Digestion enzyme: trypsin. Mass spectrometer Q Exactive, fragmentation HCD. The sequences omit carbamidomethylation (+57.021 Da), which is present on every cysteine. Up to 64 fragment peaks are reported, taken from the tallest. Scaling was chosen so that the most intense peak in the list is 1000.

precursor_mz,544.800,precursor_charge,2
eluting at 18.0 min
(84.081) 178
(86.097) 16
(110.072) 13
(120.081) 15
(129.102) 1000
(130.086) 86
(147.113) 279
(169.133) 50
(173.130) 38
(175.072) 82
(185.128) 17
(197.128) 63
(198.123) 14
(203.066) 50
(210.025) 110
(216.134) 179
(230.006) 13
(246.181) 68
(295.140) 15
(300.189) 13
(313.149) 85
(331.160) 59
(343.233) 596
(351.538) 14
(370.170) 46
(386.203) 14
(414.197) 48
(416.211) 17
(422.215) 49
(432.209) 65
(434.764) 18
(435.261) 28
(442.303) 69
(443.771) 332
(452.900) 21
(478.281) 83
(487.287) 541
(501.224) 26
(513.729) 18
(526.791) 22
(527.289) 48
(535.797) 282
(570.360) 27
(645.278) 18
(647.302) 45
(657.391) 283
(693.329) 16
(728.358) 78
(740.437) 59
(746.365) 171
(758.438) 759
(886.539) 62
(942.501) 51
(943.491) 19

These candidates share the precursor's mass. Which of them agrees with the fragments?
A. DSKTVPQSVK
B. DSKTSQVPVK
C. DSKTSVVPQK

Select B (DSKTSQVPVK). How many b and y ions does each candidate match? 12 for A, 16 for B and 11 for C.

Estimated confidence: 99%
Peak identities: {"imm. K-NH3": 84.08, "y1-H2O": 129.10, "y1-NH3": 130.09, "y1": 147.11, "VP-CO internal": 169.13, "a2": 175.07, "VP internal": 197.13, "SK-H2O internal": 198.12, "b2": 203.07, "SK internal": 216.13, "y2": 246.18, "b3-H2O": 313.15, "b3": 331.16, "y3": 343.23, "b4-H2O": 414.20, "TSQV internal": 416.21, "b8++": 422.22, "b4": 432.21, "y8-H2O++": 434.76, "y8-NH3++": 435.26, "y4": 442.30, "y8++": 443.77, "y9-H2O++": 478.28, "y9++": 487.29, "b5-H2O": 501.22, "parent-H2O++": 535.80, "y5": 570.36, "b6": 647.30, "y6": 657.39, "b7-H2O": 728.36, "y7-H2O": 740.44, "b7": 746.37, "y7": 758.44, "y8": 886.54}